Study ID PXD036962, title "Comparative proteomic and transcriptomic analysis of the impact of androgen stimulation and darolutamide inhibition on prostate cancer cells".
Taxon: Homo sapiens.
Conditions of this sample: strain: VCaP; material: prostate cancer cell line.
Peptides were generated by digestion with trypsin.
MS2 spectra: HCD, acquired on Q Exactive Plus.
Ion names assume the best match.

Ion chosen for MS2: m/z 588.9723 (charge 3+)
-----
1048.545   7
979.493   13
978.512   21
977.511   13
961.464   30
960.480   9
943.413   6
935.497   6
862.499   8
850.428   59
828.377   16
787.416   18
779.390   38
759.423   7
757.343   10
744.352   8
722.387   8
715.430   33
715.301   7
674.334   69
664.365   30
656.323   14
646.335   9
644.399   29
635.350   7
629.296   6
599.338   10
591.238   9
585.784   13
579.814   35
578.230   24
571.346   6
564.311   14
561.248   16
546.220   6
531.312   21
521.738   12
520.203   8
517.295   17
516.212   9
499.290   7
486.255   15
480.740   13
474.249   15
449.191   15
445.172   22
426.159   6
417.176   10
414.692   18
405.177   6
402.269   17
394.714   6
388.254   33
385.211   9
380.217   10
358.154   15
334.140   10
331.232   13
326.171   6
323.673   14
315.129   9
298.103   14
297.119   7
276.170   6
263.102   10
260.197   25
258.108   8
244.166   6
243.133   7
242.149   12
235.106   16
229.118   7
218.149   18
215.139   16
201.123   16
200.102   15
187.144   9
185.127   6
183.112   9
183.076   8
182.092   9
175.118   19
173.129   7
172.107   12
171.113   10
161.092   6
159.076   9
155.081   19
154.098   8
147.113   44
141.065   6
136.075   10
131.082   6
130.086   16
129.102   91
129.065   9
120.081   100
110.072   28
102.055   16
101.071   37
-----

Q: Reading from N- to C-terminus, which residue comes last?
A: Lysine, i.e. K.

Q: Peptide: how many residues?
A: It contains 16 residues.

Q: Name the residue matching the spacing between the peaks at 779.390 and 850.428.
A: Difference 71.038, in line with alanine (A) (residue mass 71.037).

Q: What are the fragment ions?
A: 147.113 (y1); 260.197 (y2); 331.232 (y3); 388.254 (y4); 517.295 (y5); 664.365 (y6); 779.390 (y7); 850.428 (y8); 561.248 (b5); 674.334 (b6); 787.416 (b7); 129.102 (y1-H2O); 130.086 (y1-NH3); 499.290 (y5-H2O); 960.480 (y9-H2O); 961.464 (y9-NH3); 480.740 (y9-H2O 2+); 656.323 (b6-H2O); 744.352 (b14-H2O 2+); 161.092 (a2); 646.335 (a6); 759.423 (a7); 242.149 (int. GAL); 258.108 (int. EGA); 315.129 (int. QAD); 334.140 (int. ADF); 405.177 (int. FEGA); 486.255 (int. KEDL); 101.071 (imm(Q)); 102.055 (imm(E)); 120.081 (imm(F))

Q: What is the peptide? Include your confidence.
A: TSKEDLLQADFEGALK (secure)